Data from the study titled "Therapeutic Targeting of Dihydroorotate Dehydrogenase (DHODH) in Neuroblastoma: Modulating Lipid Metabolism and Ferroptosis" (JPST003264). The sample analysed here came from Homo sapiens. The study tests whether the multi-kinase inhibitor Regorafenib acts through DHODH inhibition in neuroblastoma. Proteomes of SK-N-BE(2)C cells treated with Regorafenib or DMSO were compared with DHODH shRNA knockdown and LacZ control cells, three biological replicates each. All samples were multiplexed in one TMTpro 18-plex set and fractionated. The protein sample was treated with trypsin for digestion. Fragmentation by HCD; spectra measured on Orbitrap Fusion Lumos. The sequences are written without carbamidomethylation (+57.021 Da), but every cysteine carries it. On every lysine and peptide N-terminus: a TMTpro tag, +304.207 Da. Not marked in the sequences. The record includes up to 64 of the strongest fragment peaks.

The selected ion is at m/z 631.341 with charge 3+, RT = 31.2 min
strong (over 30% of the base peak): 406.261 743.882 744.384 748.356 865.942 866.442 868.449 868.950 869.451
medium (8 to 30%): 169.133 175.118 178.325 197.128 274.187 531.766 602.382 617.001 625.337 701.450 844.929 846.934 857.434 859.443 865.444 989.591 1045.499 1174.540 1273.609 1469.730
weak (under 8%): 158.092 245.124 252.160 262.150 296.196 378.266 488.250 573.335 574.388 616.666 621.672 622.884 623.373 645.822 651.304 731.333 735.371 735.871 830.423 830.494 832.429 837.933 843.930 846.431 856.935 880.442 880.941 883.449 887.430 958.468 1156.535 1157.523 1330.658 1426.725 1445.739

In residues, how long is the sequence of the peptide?
Residues: 15.

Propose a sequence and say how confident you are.
  TPVVESARPNSTSSR, 99%

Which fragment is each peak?
y7 = 748.356 | y14^2 M+1 = 744.384 | b1 = 406.261 | y14^2 = 743.882 | y10^2 = 531.766 | b3 = 602.382 | y1 = 175.118 | y10-NH3 = 1045.499 | y11-NH3 = 1174.540 | y14-NH3 = 1469.730 | y12-NH3 = 1273.609 | parent-H2O^3 = 625.337 | b4 = 701.450 | b5 = 830.494 | y1-NH3 = 158.092 | y8-NH3 = 887.430 | a3 = 574.388 | y9-NH3 = 958.468 | int PVV = 296.196 | y14-NH3^2 M+1 = 735.871 | y9^2 = 488.250 | y7-NH3 = 731.333 | a1 = 378.266 | y14-NH3^2 = 735.371 | y6 = 651.304 | y2 = 262.150 | y12^2 = 645.822 | y2-NH3 = 245.124